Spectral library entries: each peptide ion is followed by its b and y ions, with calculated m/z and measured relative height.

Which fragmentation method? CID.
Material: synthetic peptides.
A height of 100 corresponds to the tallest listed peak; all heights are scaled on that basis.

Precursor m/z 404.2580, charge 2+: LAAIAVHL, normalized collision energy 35
132.102 34 y1
185.128 43 b2
220.137 1 y4²⁺
256.166 15 b3
269.161 6 y2
312.197 6 y6²⁺
338.711 20 b7²⁺
347.716 9 y7²⁺
368.229 12 y3
369.250 20 b4
439.266 33 y4
440.287 13 b5
539.355 10 b6
552.350 21 y5
623.388 100 y6
676.414 41 b7
694.425 12 y7

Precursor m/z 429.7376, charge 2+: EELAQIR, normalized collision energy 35
175.119 34 y1
244.153 1 y4²⁺
259.092 7 b2
288.203 100 y2
300.695 36 y5²⁺
372.177 3 b3
416.262 99 y3
487.299 55 y4
571.272 1 b5
600.383 18 y5
684.356 1 b6

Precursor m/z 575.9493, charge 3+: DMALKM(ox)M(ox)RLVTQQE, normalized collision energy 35
247.075 3 b2
276.119 4 y2
318.112 2 b3
431.196 2 b4
505.225 7 y4
510.761 4 y8²⁺
559.291 2 b5
561.777 5 b9²⁺
611.311 20 b10²⁺
648.326 3 y10²⁺
661.835 8 b11²⁺
704.868 4 y11²⁺
706.326 2 b6
717.378 5 y6
725.864 30 b12²⁺
740.387 11 y12²⁺
789.894 100 b13²⁺

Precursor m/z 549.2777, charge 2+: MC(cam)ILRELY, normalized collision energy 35
182.081 33 y1
292.078 43 b2
295.165 9 y2
337.677 3 b5²⁺
402.199 24 b6²⁺
405.162 26 b3
424.208 2 y3
458.741 100 b7²⁺
483.758 14 y7²⁺
518.247 16 b4
580.309 28 y4
674.348 14 b5
693.393 50 y5
803.390 33 b6
806.477 81 y6
916.474 79 b7
966.508 12 y7

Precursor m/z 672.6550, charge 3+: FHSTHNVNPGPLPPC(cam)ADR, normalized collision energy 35
285.135 5 b2
290.146 1 y2
309.637 3 y5²⁺
358.163 24 y6²⁺
361.183 2 y3
372.167 3 b3
412.196 5 b7²⁺
414.705 3 y7²⁺
463.232 35 y8²⁺
469.217 20 b8²⁺
473.214 5 b4
517.744 23 b9²⁺
521.214 3 y4
540.269 76 y10²⁺
546.255 36 b10²⁺
594.781 14 b11²⁺
597.290 47 y11²⁺
610.273 5 b5
618.266 9 y5
646.824 10 y12²⁺
651.323 100 b12²⁺
699.849 4 b13²⁺
703.846 2 y13²⁺
715.319 64 y6
724.316 2 b6
748.376 1 b14²⁺
772.375 3 y14²⁺
823.385 11 b7
828.403 6 y7
863.910 2 b16²⁺
866.415 8 y16²⁺
921.423 7 b17²⁺
925.456 37 y8
934.945 2 y17²⁺
937.427 30 b8
982.477 3 y9
1079.530 8 y10
1091.502 11 b10
1301.639 5 b12

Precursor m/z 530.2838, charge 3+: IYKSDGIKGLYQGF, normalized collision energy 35
166.086 9 y1
223.108 11 y2
277.155 2 b2
351.166 3 y3
389.211 2 b7²⁺
405.250 1 b3
453.258 6 b8²⁺
463.261 3 y8²⁺
481.769 2 b9²⁺
491.771 1 y9²⁺
492.282 7 b4
514.230 7 y4
538.311 8 b10²⁺
607.309 1 b5
619.843 18 b11²⁺
656.848 2 y12²⁺
664.330 5 b6
684.335 97 y6
712.383 100 b13²⁺
738.380 2 y13²⁺
777.414 4 b7
812.430 1 y7
962.531 1 b9

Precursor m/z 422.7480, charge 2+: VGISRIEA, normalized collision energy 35
157.097 16 b2
219.098 15 y2
257.161 1 b5²⁺
270.181 15 b3
288.161 2 y5²⁺
313.703 6 b6²⁺
332.182 7 y3
344.703 53 y6²⁺
357.213 12 b4
373.214 10 y7²⁺
378.224 93 b7²⁺
488.283 22 y4
513.314 13 b5
575.315 100 y5
626.398 35 b6
688.399 44 y6
745.420 55 y7
755.441 12 b7

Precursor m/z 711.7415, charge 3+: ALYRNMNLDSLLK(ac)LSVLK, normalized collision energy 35
260.197 7 y2
280.194 2 y5²⁺
359.265 27 y3
365.247 4 y6²⁺
375.192 2 b6²⁺
421.789 9 y7²⁺
432.213 1 b7²⁺
446.297 60 y4
478.331 5 y8²⁺
488.755 8 b8²⁺
504.293 4 b4
521.847 7 y9²⁺
546.269 18 b9²⁺
559.381 31 y5
579.361 13 y10²⁺
589.785 11 b10²⁺
618.336 12 b5
635.903 17 y11²⁺
646.327 12 b11²⁺
692.924 90 y12²⁺
702.869 100 b12²⁺
729.487 36 y6
749.376 6 b6
758.444 2 y13²⁺
787.922 54 b13²⁺
815.466 8 y14²⁺
842.571 31 y7
844.464 60 b14²⁺
863.419 4 b7
887.980 67 b15²⁺
893.516 4 y15²⁺
937.514 15 b16²⁺
955.655 8 y8
976.503 8 b8
994.056 85 b17²⁺
1031.590 2 y17²⁺
1042.687 7 y9
1091.530 3 b9
1157.714 4 y10
1178.562 4 b10
1291.646 4 b11
1404.730 2 b12